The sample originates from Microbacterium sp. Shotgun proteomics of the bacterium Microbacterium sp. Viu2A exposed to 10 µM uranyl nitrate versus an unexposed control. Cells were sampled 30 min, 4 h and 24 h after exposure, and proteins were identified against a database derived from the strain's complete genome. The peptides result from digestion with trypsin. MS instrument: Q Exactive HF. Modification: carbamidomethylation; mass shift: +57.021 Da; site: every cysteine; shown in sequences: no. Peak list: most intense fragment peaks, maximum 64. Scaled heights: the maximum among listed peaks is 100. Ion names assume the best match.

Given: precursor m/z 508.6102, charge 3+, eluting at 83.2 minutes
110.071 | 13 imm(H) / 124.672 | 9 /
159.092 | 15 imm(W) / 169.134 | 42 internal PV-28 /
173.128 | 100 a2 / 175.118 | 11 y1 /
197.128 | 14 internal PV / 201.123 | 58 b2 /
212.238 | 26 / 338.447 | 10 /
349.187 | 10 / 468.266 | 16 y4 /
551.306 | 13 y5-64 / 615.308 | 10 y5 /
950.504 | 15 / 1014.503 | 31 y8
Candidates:
1. SLLPVWNVM(ox)GVHR, probability 90%
Mods: oxidation on M9 | Elemental formula: C69H110N20O17S | Bonds covered: 5 of 12 | Residues the ladder does not order: S1-L2, L3-V5, W6-V8, G10-H12